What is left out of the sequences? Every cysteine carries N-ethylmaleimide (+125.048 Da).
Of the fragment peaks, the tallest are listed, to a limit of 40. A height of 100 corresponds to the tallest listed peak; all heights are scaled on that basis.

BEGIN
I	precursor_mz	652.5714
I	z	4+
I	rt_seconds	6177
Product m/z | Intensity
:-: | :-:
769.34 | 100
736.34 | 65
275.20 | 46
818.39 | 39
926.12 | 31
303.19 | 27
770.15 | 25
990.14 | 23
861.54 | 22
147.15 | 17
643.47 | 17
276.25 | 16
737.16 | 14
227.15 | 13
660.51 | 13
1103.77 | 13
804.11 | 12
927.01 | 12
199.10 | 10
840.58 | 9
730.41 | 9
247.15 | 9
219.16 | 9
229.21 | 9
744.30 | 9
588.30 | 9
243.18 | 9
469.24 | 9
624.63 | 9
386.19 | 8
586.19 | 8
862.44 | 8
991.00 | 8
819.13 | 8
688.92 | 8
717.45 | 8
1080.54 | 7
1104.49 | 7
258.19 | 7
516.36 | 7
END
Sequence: [+42.0106]-IFVGGIKEDTEEYNLRDYFEK
Confidence: 80%
Also possible: none of these (confidence 20%)
Observed mass: 2606.256 Da
Peak annotations:
147.15: y_1
586.19: y_4
624.63: y_9 2+
688.92: y_10 2+
804.11: y_12 2+
861.54: y_13 2+
926.12: y_14 2+
990.14: y_15 2+
660.51: y_15 3+
717.45: y_17 3+
1103.77: y_18 2+
736.34: y_18 3+
769.34: y_19 3+
818.39: y_20 3+
303.19: b_2
516.36: b_5
258.19: y_2-H2O
275.20: a_2

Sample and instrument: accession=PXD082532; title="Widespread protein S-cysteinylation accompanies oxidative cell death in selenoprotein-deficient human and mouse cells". Organisms in this study: Homo sapiens and Mus musculus. In situ TCA precipitation, lysis with NEM thiol blocking, acetone re-precipitation, in-gel trypsin digestion; C18 nanoLC 130-min gradient, Orbitrap Fusion Lumos with FAIMS (-40/-55/-70 V), DDA with HCD and ion-trap MS2. Recorded for this sample: extract: in-gel tryptic digest. Cleavage enzyme: trypsin. Instrument used: Orbitrap Fusion Lumos. Fragmentation used: HCD. Fragment tolerance: 0.5 m/z.